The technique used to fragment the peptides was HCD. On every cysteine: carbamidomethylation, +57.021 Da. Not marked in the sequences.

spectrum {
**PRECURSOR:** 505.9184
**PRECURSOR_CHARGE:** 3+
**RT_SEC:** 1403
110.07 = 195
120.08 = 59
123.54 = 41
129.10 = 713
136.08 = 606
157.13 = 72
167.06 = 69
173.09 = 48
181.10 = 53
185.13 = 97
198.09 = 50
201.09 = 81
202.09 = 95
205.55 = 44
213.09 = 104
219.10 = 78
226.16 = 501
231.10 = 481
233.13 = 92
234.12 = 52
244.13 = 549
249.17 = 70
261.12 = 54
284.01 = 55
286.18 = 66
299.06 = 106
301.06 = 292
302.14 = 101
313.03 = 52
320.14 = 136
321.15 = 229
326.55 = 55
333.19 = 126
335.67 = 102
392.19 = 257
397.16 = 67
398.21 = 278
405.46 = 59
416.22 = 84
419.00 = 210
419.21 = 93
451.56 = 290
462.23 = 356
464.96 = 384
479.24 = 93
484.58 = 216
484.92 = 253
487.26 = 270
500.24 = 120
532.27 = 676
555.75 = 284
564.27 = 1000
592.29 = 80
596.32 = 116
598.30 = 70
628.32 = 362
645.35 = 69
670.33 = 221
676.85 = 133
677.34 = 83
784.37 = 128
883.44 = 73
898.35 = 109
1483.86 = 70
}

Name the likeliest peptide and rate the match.
YPKPM(ox)VNHAEASR
Chance of being right: 99%

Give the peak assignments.
333.19 [y3 +ASR], 462.23 [y4 +E], 670.33 [y6 +HA], 335.67 [y6^2], 784.37 [y7 +N], 883.44 [y8 +V], 564.27 [y10^2 +PM(ox)], 628.32 [y11^2 +K], 419.21 [y11^3], 676.85 [y12^2 +P], 451.56 [y12^3], 261.12 [b2 +YP], 592.29 [b10^2], 532.27 [y10-CH4SO^2], 555.75 [y10-NH3^2], 596.32 [y11-CH4SO^2], 233.13 [a2], 484.58 [parent-CH4SO^3], 500.24 [parent-NH3^3], 110.07 [Imm-H], 136.08 [Imm-Y], 484.92 [parent-CH4SO^3 isotope]